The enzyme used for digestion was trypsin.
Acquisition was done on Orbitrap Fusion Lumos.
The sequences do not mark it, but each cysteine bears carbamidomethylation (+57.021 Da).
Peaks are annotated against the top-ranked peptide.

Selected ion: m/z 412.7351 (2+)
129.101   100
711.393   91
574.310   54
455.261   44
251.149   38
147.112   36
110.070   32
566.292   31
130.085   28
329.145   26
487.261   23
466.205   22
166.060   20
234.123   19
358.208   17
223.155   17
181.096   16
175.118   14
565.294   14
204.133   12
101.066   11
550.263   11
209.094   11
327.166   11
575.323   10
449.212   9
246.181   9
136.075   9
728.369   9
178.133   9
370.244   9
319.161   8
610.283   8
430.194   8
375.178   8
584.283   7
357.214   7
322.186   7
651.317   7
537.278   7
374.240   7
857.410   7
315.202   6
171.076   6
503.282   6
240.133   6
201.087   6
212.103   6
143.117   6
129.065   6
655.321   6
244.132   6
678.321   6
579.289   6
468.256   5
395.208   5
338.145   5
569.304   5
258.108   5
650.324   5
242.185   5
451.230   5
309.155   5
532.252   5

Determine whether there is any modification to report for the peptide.
None.

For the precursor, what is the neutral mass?
That works out to 823.456 Da: (m/z − 1.00728) × 2.

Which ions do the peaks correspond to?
[(129.101, "y1-H2O"), (574.310, "y5"), (251.149, "b2"), (147.112, "y1"), (110.070, "immonium H"), (130.085, "y1-NH3"), (329.145, "int. AEQ"), (466.205, "int. HAEQ"), (223.155, "a2"), (246.181, "y2"), (357.214, "y3-NH3"), (322.186, "b3"), (374.240, "y3"), (503.282, "y4"), (579.289, "b5"), (338.145, "int. HAE"), (451.230, "b4")]

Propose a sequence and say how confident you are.
LHAEQVK [99%]

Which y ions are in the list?
y1, y2, y3, y4 and y5.

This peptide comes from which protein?
ODAD1 central coiled coil region domain-containing protein (g.30905, A0A1B6F7H8, Cuerna arida), residues 158 to 164.

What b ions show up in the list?
b2, b3, b4 and b5.